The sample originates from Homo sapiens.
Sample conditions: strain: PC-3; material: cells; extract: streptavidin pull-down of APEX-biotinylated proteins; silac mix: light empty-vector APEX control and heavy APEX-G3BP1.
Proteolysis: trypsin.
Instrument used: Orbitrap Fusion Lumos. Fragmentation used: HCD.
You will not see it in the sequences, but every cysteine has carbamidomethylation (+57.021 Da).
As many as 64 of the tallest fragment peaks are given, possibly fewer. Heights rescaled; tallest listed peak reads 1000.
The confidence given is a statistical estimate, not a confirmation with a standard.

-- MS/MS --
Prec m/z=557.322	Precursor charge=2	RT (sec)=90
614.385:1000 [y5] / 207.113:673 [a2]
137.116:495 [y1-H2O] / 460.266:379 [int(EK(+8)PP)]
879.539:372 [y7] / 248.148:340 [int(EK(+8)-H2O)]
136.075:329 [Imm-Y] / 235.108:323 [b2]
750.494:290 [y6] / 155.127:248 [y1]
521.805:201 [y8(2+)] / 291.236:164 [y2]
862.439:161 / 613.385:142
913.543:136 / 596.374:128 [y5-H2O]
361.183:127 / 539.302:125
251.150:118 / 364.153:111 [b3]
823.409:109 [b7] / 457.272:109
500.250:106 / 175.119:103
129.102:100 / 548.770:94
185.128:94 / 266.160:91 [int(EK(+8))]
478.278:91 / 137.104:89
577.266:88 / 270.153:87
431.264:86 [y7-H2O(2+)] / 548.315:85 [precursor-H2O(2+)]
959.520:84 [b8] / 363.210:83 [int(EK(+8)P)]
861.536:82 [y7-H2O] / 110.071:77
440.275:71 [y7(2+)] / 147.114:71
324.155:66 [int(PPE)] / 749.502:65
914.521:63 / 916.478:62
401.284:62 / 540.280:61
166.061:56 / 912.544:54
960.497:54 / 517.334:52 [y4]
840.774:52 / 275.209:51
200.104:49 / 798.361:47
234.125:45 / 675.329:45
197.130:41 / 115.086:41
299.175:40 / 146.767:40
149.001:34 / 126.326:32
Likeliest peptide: AYEK(+8)PPEK(+8)K(+8) (confidence 99%)
Molecular formula: C32[13C]18H80N6[15N]6O15 | Monoisotopic mass: 1112.6292 Da | Backbone bonds with an ion: 7 of 8 | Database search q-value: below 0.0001 | Protein match: Interleukin enhancer-binding factor 2 (ILF2, Q12905) | Species: Homo sapiens | Neutral mass: 1112.629 Da | Stretches of unproven order: P6-E7